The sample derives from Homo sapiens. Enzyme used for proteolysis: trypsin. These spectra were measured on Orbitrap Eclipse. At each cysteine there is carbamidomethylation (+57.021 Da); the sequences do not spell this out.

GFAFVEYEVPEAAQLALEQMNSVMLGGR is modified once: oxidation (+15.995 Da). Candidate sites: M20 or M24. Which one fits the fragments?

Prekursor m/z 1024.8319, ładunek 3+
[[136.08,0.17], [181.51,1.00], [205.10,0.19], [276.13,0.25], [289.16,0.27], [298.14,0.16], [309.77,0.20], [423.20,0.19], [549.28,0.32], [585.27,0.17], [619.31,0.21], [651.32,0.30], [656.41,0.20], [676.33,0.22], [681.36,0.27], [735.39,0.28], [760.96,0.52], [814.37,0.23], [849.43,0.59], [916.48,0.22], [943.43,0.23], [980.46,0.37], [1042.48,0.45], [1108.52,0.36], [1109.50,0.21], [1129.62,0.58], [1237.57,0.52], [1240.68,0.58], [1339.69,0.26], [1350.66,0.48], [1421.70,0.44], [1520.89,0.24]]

The residue carrying it is M24: GFAFVEYEVPEAAQLALEQMNSVM(+15.99)LGGR. y5 at 549.28, y7 at 735.39 and y8 at 849.43 can be explained by M24 but not by M20.

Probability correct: 99%
Labelled peaks: {"Imm-Y": 136.08, "b2": 205.10, "b3": 276.13, "y3": 289.16, "int PEA": 298.14, "b4": 423.20, "y5": 549.28, "b6": 651.32, "y7": 735.39, "b7": 814.37, "y8": 849.43, "b8": 943.43, "y9": 980.46, "b9": 1042.48, "y10": 1108.52, "y11": 1237.57, "y12": 1350.66, "y13": 1421.70}